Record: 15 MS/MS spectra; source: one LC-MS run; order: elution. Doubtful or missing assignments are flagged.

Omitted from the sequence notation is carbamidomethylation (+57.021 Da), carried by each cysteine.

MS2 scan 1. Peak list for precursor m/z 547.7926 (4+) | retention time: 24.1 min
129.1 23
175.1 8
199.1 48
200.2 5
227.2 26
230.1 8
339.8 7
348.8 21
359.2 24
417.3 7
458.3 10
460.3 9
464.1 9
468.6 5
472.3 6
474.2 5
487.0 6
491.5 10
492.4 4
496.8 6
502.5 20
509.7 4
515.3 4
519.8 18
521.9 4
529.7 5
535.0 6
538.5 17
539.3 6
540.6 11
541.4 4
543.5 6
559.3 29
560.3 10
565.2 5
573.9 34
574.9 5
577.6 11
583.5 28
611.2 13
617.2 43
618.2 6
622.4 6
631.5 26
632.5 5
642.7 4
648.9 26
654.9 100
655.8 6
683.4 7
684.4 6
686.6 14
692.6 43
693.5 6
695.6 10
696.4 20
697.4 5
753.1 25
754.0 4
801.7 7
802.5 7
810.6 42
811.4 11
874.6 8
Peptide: ILLTKN(deam)DKDAGGQHHSIPSR (0.95)
Annotated peaks:
175.1,y1
359.2,y3
472.3,y4
559.3,y5
696.4,y6
348.8,y6 2+
538.5,y10 2+
573.9,y11 2+
631.5,y12 2+
695.6,y13 2+
753.1,y14 2+
502.5,y14 3+
810.6,y15 2+
540.6,y15 3+
874.6,y16 2+
583.5,y16 3+
617.2,y17 3+
654.9,y18 3+
692.6,y19 3+
227.2,b2
199.1,a2
464.1,y13 3+ or b8 2+
686.6,y13-H2O 2+ or y19-H2O 3+
560.3,y5 M+1
697.4,y6 M+1

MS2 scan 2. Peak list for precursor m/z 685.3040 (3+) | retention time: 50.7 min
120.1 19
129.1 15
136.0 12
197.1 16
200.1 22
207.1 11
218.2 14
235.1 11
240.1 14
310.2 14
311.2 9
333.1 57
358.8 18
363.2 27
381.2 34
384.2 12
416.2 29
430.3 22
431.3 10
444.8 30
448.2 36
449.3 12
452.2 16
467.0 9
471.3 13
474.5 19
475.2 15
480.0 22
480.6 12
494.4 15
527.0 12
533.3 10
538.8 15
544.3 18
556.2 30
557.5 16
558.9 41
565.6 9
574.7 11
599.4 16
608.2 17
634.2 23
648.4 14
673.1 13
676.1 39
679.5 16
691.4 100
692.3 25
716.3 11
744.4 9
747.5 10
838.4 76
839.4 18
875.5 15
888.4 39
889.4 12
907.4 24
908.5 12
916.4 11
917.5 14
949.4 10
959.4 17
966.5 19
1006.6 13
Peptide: GRGLGDCGDAQQFGWDGTR as its M+1 isotope (0.99)
Annotated peaks:
333.1,y3
448.2,y4
634.2,y5
691.4,y6
838.4,y7
966.5,y8
384.2,b4
556.2,b6
716.3,b7
358.8,b7 2+
888.4,b9
444.8,b9 2+
959.4,b10
544.3,b11 2+
608.2,b12 2+
430.3,y4-H2O
197.1,b2-NH3
471.3,b10-H2O 2+
120.1,imm F
449.3,y4 M+1
692.3,y6 M+1
839.4,y7 M+1

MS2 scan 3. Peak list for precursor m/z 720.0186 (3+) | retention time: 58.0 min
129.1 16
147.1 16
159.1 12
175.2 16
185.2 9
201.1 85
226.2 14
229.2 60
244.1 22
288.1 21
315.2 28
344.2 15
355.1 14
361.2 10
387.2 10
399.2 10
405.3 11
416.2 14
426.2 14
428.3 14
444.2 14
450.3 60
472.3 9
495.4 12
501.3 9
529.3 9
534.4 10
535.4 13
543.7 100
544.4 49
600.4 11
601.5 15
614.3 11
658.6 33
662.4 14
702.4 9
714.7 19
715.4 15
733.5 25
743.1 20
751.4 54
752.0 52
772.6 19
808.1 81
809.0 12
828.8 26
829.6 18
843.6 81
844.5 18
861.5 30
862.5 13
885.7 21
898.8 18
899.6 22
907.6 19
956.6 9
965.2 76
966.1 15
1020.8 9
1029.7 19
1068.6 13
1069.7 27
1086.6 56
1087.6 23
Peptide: VEDQALWNDPKQAQEVMR as its M+1 isotope (0.99)
Annotated peaks:
175.2,y1
405.3,y3
534.4,y4
662.4,y5
733.5,y6
861.5,y7
1086.6,y9
543.7,y9 2+
601.5,y10 2+
658.6,y11 2+
751.4,y12 2+
808.1,y13 2+
843.6,y14 2+
907.6,y15 2+
965.2,y16 2+
1029.7,y17 2+
229.2,b2
344.2,b3
472.3,b4
387.2,y3-H2O
715.4,y6-H2O
1068.6,y9-H2O
201.1,a2
495.4,y8 2+ or y12-H2O 3+
159.1,imm W
862.5,y7 M+1
1087.6,y9 M+1

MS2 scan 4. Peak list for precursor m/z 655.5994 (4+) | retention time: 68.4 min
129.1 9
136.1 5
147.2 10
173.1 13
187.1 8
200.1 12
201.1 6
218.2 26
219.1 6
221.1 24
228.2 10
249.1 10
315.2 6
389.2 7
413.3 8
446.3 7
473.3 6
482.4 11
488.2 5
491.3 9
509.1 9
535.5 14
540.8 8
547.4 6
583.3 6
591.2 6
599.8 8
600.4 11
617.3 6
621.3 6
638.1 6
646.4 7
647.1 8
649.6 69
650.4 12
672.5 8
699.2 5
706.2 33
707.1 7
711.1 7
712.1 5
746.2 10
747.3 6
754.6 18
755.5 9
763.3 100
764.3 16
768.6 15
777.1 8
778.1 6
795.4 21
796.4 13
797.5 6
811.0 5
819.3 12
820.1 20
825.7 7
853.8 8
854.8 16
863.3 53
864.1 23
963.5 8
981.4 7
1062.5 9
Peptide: LGSM(ox)TSSDVSLNIVEIRKPEIDAK as its M+1 isotope (0.98)
Annotated peaks:
147.2,y1
218.2,y2
446.3,y4
672.5,y6
535.5,y9 2+
649.6,y11 2+
706.2,y12 2+
763.3,y13 2+
509.1,y13 3+
863.3,y15 2+
647.1,y17 3+
795.4,b8
981.4,b10
711.1,b14 2+
129.1,y1-H2O
200.1,y2-H2O
315.2,y3-H2O
488.2,b5-H2O
963.5,b10-H2O
796.4,b8 M+1

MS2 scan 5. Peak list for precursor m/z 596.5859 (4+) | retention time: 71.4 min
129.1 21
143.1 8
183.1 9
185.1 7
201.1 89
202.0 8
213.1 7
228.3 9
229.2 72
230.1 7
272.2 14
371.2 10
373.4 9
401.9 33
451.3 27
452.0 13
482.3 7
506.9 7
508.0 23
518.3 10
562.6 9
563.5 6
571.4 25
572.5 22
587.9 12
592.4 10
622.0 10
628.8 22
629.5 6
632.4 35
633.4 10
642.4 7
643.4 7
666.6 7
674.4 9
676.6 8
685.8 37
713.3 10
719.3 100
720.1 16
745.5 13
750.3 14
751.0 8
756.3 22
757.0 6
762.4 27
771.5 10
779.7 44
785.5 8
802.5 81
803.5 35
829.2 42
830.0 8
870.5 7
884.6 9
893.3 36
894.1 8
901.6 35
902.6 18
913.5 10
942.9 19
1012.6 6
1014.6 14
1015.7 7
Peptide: VETGIVKVGEEVEIVGIQE(me)SVR (0.75); else VETGIVKVGEEVEIVGIQESVR(me) (0.10)
These differ only in where the modification sits.
Annotated peaks for the first candidate:
632.4,y5
745.5,y6
373.4,y6 2+
802.5,y7
401.9,y7 2+
901.6,y8
451.3,y8 2+
1014.6,y9
508.0,y9 2+
622.0,y11 2+
779.7,y14 2+
829.2,y15 2+
893.3,y16 2+
942.9,y17 2+
666.6,y18 3+
719.3,y20 3+
762.4,y21 3+
229.2,b2
1012.6,b10
506.9,b10 2+
785.5,y7-NH3
482.3,b5-H2O
562.6,b11-H2O 2+
676.6,b13-H2O 2+
201.1,a2
571.4,b11 2+ or a6
685.8,b13 2+ or y19 3+
592.4,precursor-H2O 4+
633.4,y5 M+1
803.5,y7 M+1
902.6,y8 M+1
1015.7,y9 M+1

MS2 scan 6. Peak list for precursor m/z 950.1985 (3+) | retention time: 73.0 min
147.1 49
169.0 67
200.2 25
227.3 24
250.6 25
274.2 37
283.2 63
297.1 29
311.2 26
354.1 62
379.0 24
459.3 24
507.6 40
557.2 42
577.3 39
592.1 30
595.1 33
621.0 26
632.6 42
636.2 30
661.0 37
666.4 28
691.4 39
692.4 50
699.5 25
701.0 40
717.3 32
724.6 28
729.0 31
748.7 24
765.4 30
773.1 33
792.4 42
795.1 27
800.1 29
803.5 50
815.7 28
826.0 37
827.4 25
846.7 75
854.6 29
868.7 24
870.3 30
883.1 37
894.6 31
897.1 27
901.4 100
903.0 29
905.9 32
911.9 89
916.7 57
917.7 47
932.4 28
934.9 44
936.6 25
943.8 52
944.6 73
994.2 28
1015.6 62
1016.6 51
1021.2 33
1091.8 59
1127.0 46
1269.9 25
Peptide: GGPVAGGVAAAGDRLNKNQVVTVTVLEVR as its M+1 isotope (0.80); else GGPVAGGVAAAGDRLNKN(deam)QVVTVTVLEVR (0.05)
Either deamidation, or the instrument picked a heavier isotope.
Annotated peaks for the first candidate:
274.2,y2
916.7,y8
1015.6,y9
800.1,y14 2+
934.9,y16 2+
1091.8,y20 2+
1127.0,y21 2+
846.7,y25 3+
911.9,y27 3+
311.2,b4
595.1,b8
666.4,b9
803.5,b18 2+
699.5,y6-NH3
577.3,b8-H2O
815.7,y7 or b26 3+
1016.6,y9 M+1

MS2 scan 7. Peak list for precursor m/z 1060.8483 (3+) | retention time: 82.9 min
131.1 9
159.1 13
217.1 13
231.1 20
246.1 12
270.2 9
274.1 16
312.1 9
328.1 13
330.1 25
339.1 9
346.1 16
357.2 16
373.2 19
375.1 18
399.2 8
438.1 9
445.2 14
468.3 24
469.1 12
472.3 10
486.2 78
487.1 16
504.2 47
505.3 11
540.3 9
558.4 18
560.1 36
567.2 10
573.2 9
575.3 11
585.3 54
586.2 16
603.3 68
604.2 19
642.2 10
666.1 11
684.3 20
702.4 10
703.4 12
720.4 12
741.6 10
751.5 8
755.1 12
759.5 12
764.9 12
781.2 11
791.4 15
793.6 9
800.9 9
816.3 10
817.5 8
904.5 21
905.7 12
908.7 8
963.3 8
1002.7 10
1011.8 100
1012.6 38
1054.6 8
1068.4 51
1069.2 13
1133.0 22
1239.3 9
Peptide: SADTEVVGGVELPSYRGDN(deam)VNDIAFTPEAR as its M+1 isotope (0.40); else SADTEVVGGVELPSYRGDNVNDIAFTPEAR as its M+2 isotope (0.30); else SADTEVVGGVELPSYRGDNVN(deam)DIAFTPEAR as its M+1 isotope (0.20)
Either deamidation, or the instrument picked a heavier isotope.
Annotated peaks for the first candidate:
246.1,y2
472.3,y4
573.2,y5
720.4,y6
791.4,y7
904.5,y8
1011.8,y18 2+
1068.4,y19 2+
1133.0,y20 2+
159.1,b2
274.1,b3
504.2,b5
603.3,b6
702.4,b7
816.3,b9
703.4,y6-NH3
486.2,b5-H2O
585.3,b6-H2O
684.3,b7-H2O
131.1,a2
575.3,a6
357.2,b4-H2O or y3-H2O
375.1,b4 or y3
1054.6,precursor-H2O 3+
487.1,b5-H2O M+1
505.3,b5 M+1
586.2,b6-H2O M+1
604.2,b6 M+1
905.7,y8 M+1

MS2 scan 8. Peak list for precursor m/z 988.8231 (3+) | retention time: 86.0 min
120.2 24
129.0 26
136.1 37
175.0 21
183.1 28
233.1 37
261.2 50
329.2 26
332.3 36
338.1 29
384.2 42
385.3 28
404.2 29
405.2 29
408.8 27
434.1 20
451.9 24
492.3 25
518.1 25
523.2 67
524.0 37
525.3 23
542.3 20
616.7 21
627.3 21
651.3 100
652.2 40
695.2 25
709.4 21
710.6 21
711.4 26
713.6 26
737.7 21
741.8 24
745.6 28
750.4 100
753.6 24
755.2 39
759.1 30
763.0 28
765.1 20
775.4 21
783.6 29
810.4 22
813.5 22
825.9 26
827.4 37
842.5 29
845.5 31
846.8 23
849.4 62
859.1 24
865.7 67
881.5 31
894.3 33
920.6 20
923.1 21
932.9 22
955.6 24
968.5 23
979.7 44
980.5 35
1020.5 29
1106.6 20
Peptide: LGYALSGTNGATAYDPYAASGLVVQGQYR as its M+1 isotope (0.85); else LGYALSGTN(deam)GATAYDPYAASGLVVQGQYR (0.05)
Either deamidation, or the instrument picked a heavier isotope.
Annotated peaks for the first candidate:
175.0,y1
338.1,y2
523.2,y4
651.3,y5
750.4,y6
849.4,y7
755.2,y14 2+
979.7,y18 2+
405.2,b4
894.3,y16 2+ or b18 2+
920.6,b19-H2O 2+ or y17-H2O 2+
1106.6,y10 or b12
136.1,imm Y
652.2,y5 M+1

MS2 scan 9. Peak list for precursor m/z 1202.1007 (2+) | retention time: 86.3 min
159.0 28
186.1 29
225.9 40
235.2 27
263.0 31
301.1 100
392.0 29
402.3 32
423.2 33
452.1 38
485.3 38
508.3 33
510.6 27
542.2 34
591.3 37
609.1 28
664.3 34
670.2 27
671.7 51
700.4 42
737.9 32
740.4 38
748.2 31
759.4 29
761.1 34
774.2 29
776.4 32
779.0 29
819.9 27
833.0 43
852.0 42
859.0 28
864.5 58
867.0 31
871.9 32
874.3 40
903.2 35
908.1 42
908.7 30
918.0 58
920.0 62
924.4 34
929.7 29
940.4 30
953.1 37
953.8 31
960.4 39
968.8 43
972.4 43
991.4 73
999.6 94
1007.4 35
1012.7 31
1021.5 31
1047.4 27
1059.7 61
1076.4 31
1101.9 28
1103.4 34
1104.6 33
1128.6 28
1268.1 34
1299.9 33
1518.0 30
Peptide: unidentified

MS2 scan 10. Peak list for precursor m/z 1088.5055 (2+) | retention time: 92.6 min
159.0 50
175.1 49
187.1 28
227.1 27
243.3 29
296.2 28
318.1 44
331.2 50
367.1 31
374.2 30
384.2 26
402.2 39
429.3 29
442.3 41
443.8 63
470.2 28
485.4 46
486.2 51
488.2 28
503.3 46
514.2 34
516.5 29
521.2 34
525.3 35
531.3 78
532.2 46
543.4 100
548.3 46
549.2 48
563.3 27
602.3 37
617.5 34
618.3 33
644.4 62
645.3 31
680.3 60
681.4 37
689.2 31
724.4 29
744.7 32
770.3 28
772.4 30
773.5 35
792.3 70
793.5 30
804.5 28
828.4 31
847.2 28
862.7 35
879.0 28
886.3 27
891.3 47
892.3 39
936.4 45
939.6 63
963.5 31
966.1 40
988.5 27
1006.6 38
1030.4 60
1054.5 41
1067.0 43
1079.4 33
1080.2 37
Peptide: GTWGFISATAEYVDEGQTSR as its M+1 isotope (0.90)
Annotated peaks:
175.1,y1
548.3,y5
792.3,y7
891.3,y8
1054.5,y9
402.2,b4
549.2,b5
384.2,b4-H2O
374.2,a4

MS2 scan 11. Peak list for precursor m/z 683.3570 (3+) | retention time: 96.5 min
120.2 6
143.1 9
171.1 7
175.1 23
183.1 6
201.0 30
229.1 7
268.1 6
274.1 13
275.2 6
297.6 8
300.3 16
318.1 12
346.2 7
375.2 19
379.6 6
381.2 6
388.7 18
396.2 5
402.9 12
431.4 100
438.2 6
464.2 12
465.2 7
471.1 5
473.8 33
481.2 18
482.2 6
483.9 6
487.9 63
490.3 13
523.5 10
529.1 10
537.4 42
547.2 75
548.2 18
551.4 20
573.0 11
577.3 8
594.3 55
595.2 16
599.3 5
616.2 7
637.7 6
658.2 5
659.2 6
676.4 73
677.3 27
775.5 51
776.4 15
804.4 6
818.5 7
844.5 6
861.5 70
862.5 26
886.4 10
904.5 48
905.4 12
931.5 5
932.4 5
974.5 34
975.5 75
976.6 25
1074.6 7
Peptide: (carb)-HHYLPLGLVAEVEGDTVR (0.80)
Annotated peaks:
175.1,y1
274.1,y2
375.2,y3
490.3,y4
547.2,y5
676.4,y6
775.5,y7
388.7,y7 2+
904.5,y8
975.5,y9
1074.6,y10
318.1,b2
481.2,b3
594.3,b4
297.6,b4 2+
346.2,b5 2+
804.4,b6
402.9,b6 2+
861.5,b7
431.4,b7 2+
974.5,b8
487.9,b8 2+
537.4,b9 2+
573.0,b10 2+
886.4,y8-H2O
464.2,b3-NH3
482.2,b3 M+1
548.2,y5 M+1
595.2,b4 M+1
677.3,y6 M+1
776.4,y7 M+1
862.5,b7 M+1
905.4,y8 M+1
976.6,y9 M+1

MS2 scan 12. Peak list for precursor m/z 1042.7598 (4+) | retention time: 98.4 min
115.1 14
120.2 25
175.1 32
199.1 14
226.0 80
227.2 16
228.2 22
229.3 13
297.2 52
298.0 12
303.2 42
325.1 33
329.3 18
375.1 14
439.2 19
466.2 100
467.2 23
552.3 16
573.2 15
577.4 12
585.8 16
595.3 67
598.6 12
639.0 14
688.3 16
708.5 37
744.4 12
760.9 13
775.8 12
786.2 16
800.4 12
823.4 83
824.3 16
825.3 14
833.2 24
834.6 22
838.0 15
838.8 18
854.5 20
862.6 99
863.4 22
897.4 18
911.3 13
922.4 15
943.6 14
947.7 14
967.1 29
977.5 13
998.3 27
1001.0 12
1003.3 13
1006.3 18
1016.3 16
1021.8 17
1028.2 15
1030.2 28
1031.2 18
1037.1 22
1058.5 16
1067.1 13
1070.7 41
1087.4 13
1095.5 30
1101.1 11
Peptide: INPQVPVHLVIDHSVM(ox)VDEFGTPQAFEDNVDLEYQR as its M+1 isotope (0.85)
Annotated peaks:
175.1,y1
303.2,y2
466.2,y3
595.3,y4
708.5,y5
823.4,y6
922.4,y7
862.6,y14 2+
228.2,b2
325.1,b3
552.3,b5
297.2,a3
120.2,imm F
467.2,y3 M+1
824.3,y6 M+1

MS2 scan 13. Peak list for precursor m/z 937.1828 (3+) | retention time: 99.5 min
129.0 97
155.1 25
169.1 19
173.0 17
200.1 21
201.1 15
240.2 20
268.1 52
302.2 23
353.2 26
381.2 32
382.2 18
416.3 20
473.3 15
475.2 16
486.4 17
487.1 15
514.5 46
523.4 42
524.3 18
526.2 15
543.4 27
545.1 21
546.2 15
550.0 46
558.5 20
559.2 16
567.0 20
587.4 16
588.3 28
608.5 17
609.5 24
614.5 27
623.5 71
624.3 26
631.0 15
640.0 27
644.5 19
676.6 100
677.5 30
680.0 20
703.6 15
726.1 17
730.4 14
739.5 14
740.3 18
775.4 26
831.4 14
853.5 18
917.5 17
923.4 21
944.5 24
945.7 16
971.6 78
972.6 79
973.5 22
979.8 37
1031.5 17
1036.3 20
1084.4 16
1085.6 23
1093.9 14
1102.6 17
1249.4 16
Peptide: FRDAAAAAGITAEIVPGILPVSNVAQTR as its M+1 isotope (0.90)
Annotated peaks:
475.2,y4
775.4,y7
971.6,y9
486.4,y9 2+
676.6,y13 2+
726.1,y14 2+
703.6,b7
831.4,b9
416.3,b9 2+
944.5,b10
523.4,b11 2+
623.5,b13 2+
680.0,b14 2+
945.7,b10 M+1

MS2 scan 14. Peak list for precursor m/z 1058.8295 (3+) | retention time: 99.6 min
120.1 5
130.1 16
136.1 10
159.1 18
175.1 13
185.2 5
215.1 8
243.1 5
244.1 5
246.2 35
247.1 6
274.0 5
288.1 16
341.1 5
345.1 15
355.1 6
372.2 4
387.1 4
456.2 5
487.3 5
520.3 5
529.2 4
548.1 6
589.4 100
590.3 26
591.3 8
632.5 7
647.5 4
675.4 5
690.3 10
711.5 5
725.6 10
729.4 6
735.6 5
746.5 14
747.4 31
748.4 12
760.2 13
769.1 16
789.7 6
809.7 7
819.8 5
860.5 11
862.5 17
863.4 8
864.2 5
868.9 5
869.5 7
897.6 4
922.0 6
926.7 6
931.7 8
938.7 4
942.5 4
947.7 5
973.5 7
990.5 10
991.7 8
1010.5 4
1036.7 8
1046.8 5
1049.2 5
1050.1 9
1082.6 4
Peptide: EIEAFRPQEYWSVTADMEQDGTPFVAR as its M+2 isotope (0.99)
Annotated peaks:
175.1,y1
246.2,y2
345.1,y3
589.4,y5
690.3,y6
747.4,y7
862.5,y8
990.5,y9
243.1,b2
372.2,b3
746.5,b6
632.5,b10 2+
725.6,b11 2+
769.1,b12 2+
868.9,b14 2+
973.5,y9-NH3
1082.6,b9-H2O
215.1,a2
120.1,imm F
136.1,imm Y
159.1,imm W
748.4,y7 M+1
863.4,y8 M+1
991.7,y9 M+1

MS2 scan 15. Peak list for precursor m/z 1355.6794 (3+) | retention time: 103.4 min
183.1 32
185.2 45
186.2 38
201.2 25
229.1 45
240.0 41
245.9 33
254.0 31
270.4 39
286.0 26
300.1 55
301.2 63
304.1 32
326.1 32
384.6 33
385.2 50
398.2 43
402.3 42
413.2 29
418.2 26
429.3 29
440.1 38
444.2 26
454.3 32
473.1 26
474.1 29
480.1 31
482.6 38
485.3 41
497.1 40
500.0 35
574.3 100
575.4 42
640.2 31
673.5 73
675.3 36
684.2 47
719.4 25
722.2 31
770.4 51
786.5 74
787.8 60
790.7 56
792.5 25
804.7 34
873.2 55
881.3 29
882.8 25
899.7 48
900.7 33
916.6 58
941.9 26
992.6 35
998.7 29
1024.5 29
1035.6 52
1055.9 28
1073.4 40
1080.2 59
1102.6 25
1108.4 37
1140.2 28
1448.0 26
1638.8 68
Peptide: ALDLSQCGPVEGFDANIKGSNDYADIAGADVIIVTAGVAR as its M+2 isotope (0.80); else ALDLSQCGPVEGFDANIKGSN(deam)DYADIAGADVIIVTAGVAR as its M+1 isotope (0.05); else ALDLSQCGPVEGFDAN(deam)IKGSNDYADIAGADVIIVTAGVAR as its M+1 isotope (0.05)
Either deamidation, or the instrument picked a heavier isotope.
Annotated peaks for the first candidate:
402.3,y4
473.1,y5
574.3,y6
673.5,y7
786.5,y8
899.7,y9
998.7,y10
1638.8,y33 2+
185.2,b2
300.1,b3
413.2,b4
1140.2,y34-H2O 3+
1024.5,b10-NH3
500.0,y10 2+ or b5
575.4,y6 M+1
900.7,y9 M+1

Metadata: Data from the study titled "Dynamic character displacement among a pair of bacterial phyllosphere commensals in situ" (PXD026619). The study covers Rhizobium sp. Leaf68 and Sphingomonas sp. Leaf257. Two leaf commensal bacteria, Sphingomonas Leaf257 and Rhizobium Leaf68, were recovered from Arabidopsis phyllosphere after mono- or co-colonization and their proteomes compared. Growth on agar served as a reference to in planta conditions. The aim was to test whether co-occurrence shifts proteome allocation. Cell pellets lysed in urea with sonication, reduced, alkylated, trypsin digested, C18 desalted; analysed by nanoUPLC on Orbitrap Fusion Tribrid, 3% ACN/0.1% FA resolubilization. The protease used was trypsin. Fragmentation was carried out by HCD, with Orbitrap Fusion as the instrument. Fragment tolerance: 0.5 m/z.